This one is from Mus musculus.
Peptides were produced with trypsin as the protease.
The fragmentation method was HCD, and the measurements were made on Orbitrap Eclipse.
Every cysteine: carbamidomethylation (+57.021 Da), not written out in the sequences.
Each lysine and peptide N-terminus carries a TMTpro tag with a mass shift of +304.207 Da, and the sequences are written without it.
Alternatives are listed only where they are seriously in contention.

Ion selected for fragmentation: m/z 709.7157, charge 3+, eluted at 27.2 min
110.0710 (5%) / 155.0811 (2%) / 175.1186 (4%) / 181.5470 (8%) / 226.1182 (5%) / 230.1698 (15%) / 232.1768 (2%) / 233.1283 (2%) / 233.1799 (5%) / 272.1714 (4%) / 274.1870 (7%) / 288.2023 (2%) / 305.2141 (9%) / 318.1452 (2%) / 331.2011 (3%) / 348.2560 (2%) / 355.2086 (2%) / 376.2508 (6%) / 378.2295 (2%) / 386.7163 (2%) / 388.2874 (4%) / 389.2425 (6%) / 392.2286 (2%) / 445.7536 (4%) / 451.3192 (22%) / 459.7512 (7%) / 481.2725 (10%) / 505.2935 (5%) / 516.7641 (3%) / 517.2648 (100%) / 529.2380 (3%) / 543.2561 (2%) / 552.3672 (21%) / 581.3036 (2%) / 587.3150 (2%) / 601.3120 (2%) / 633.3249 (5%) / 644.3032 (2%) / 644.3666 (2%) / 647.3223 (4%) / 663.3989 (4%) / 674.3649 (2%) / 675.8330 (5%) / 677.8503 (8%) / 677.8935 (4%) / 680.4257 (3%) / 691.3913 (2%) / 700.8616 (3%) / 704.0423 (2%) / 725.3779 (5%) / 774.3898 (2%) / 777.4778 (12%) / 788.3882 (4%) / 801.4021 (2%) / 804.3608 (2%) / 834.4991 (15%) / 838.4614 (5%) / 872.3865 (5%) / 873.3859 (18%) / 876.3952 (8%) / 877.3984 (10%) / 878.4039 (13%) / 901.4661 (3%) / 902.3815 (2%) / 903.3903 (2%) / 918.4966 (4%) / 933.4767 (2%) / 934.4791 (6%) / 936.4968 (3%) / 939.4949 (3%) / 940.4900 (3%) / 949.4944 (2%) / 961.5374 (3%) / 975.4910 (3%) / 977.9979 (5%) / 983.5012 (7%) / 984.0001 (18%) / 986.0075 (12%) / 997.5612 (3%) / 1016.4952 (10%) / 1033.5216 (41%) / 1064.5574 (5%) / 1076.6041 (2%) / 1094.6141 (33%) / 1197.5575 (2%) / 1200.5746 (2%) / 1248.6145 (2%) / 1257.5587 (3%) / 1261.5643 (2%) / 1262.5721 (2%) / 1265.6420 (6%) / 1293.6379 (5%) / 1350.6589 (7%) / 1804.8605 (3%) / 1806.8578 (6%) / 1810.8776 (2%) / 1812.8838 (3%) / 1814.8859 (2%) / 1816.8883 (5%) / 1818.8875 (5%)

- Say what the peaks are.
  155.0811 internal GP | 226.1182 internal PQ | 305.2141 intact tag | 318.1452 internal PYG | 331.2011 b_3(2+) | 348.2560 a_1 | 376.2508 b_1 | 386.7163 b_4-NH3(2+) | 389.2425 y_4(2+) | 451.3192 y_1 | 459.7512 b_5(2+) | 505.2935 b_2 | 517.2648 b_6(2+) | 529.2380 internal RQED | 543.2561 internal PYGPQ | 552.3672 y_2 | 644.3032 internal PYGPQT | 644.3666 b_3-NH3 | 647.3223 b_8(2+) | 663.3989 y_3-NH3 | 675.8330 b_9(2+) | 680.4257 y_3 | 704.0423 prec-NH3(3+) | 777.4778 y_4 | 788.3882 b_11(2+) | 834.4991 y_5 | 901.4661 b_5-NH3 | 918.4966 b_5 | 997.5612 y_6 | 1016.4952 b_6-NH3 | 1033.5216 b_6 | 1076.6041 y_7-H2O | 1094.6141 y_7 | 1265.6420 a_8 | 1293.6379 b_8 | 1350.6589 b_9

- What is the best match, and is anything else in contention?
  AERQEDPYGPQTK
Reliability: 0.99

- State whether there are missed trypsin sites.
  The sequence shows 1: after R3.

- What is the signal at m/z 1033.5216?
  The peak at m/z 1033.5216 comes from b_6, that is, the first 6 residues (AERQED), charge 1+.